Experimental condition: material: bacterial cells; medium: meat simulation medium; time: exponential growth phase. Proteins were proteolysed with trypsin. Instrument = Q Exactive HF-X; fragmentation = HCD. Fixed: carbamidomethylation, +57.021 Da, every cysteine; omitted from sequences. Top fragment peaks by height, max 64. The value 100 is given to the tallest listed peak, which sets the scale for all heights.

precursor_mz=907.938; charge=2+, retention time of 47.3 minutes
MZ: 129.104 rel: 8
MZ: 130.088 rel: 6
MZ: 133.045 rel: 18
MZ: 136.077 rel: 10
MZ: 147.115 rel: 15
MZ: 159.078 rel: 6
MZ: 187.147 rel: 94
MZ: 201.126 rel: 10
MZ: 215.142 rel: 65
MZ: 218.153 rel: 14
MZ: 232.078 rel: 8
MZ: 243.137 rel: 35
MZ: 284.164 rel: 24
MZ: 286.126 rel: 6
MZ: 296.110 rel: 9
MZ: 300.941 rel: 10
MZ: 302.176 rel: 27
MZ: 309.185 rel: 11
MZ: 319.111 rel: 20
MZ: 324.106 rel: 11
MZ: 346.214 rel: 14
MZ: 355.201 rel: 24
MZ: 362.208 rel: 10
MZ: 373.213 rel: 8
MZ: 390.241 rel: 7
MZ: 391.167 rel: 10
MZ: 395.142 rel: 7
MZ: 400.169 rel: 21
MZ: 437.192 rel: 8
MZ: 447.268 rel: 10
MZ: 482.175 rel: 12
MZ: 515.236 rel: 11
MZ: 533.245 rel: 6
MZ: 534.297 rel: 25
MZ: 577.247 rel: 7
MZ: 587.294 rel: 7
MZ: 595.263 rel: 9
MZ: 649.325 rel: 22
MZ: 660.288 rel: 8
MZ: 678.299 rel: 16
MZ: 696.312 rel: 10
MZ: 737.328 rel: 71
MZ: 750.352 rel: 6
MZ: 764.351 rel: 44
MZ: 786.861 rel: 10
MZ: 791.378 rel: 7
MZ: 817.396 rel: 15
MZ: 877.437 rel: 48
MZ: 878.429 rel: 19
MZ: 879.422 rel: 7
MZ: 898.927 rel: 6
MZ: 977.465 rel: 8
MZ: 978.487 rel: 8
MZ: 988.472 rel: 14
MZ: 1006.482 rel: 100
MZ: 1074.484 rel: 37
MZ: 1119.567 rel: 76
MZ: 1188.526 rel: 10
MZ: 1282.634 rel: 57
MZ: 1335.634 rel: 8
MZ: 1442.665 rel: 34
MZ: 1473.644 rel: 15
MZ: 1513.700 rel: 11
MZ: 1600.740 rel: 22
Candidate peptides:
1. TLSACYIELDDSTGAAK 0.99
Theoretical neutral mass: 1813.8404 Da; Share of listed intensity explained: 71%; Organism: Carnobacterium maltaromaticum; Precursor neutral mass: 1813.861 Da; Residues whose order the peaks leave open: T1-L2, S12-T13, G14-A15
Explained peaks:
y1+: 147.115
y2+: 218.153
y4+: 346.214
y6+: 534.297
y7+: 649.325
y8+: 764.351
y9+: 877.437
y10+: 1006.482
y11+: 1119.567
y12+: 1282.634
y13+: 1442.665
y14+: 1513.700
y15+: 1600.740
b2+: 215.142
b3+: 302.176
b4+: 373.213
b5+: 533.245
b6+: 696.312
y1-H2O+: 129.104
y1-NH3+: 130.088
y2-NH3+: 201.126
y10-H2O+: 988.472
b3-H2O+: 284.164
b4-H2O+: 355.201
b5-H2O+: 515.236
b6-H2O+: 678.299
a2+: 187.147
parent-H2O++: 898.927
int(SA): 159.078
int(AC): 232.078
int(CY-CO): 296.110
int(SAC): 319.111
int(CY): 324.106
int(ACY): 395.142
int(CYI): 437.192
int(SACY): 482.175
immonium C(cam): 133.045
immonium Y: 136.077
Probably co-isolated: LEVPGMNPCPNCGELK [z=2] - b2+ 243.137, y7+ 817.396, y9+ 1074.484, y10+ 1188.526, y13+ 1473.644